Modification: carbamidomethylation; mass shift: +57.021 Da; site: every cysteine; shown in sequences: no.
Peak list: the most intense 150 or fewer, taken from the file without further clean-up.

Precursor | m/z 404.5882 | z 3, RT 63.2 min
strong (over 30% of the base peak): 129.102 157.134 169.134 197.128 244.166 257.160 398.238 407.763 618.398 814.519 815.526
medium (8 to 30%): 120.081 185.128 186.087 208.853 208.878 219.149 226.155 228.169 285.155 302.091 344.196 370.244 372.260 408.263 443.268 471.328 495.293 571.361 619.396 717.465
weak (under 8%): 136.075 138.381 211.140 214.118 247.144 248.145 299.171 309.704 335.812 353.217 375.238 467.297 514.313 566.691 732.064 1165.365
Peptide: LAGGVPVFVKPK
Match confidence: firm, 99%
Modified residues: none
Theoretical neutral mass: 1210.7438 Da
Error: -0.8 ppm
Neutral mass: 1210.743 Da
Residues whose order the peaks leave open: L1-A2, P11-K12
Peaks accounted for: y2 = 244.17; y3 = 372.26; y4 = 471.33; y5 = 618.40; y5^2 = 309.70; y6 = 717.47; y7 = 814.52; y7^2 = 407.76; b2 = 185.13; b4 = 299.17; b5 = 398.24; b6 = 495.29; y1-H2O = 129.10; y2-H2O = 226.16; a2 = 157.13; a5 = 370.24; a6 = 467.30; int. VP-CO = 169.13; int. AGG = 186.09; int. VP = 197.13; int. GGV = 214.12; int. VF-CO = 219.15; int. VK = 228.17; int. VF = 247.14; int. AGGV = 285.16; int. PVF = 344.20; int. GVPV = 353.22; int. FVK = 375.24; int. VPVF = 443.27; int. PVFVK = 571.36; immonium F = 120.08; y7^2 iso1 = 408.26; y5 iso1 = 619.40; y7 iso1 = 815.53

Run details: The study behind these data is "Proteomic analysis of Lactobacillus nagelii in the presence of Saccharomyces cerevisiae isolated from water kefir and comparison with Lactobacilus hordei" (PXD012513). Experimental condition: organism: Liquorilactobacillus hordei; strain: TMW 1.1822; material: whole culture cells; treatment: none (single culture); time: 10 hour; medium: water kefir medium. The peptides result from digestion with trypsin. MS2 spectra: HCD, acquired on Q Exactive HF.